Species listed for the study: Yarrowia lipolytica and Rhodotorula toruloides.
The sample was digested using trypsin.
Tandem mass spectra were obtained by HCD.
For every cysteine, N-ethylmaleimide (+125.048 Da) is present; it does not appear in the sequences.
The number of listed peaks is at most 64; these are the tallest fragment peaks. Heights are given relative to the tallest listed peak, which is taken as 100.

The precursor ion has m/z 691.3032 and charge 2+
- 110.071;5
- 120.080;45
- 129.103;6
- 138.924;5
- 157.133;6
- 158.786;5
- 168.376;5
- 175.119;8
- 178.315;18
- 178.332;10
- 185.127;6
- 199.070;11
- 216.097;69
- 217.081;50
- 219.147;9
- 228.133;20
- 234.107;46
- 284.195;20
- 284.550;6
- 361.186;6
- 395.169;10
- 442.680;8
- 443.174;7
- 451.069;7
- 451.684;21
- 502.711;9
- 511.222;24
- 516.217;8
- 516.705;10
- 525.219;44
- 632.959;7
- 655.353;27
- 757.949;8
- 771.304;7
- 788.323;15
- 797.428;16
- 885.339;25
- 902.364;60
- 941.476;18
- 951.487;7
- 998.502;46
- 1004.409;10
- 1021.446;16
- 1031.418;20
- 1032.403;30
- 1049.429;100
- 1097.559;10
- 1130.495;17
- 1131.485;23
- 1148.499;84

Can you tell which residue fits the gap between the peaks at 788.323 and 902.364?
Observed 114.041, residue mass 114.043, matched to asparagine (N).

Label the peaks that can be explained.
234.11 = y2 +QS, 395.17 = b3 +QEH, 788.32 = b6 +YTE, 902.36 = b7 +N, 451.68 = b7++, 1049.43 = b8 +F, 525.22 = b8++, 1148.50 = b9 +V, 216.10 = y2-H2O, 217.08 = y2-NH3, 885.34 = b7-NH3, 442.68 = b7-H2O++, 443.17 = b7-NH3++, 1031.42 = b8-H2O, 1032.40 = b8-NH3, 516.22 = b8-H2O++, 516.71 = b8-NH3++, 1130.50 = b9-H2O, 1131.49 = b9-NH3, 228.13 = int(VQ), 361.19 = int(NFV), 110.07 = immonium H, 120.08 = immonium F

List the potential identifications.
QEHYTENFVQS
Confidence: 99%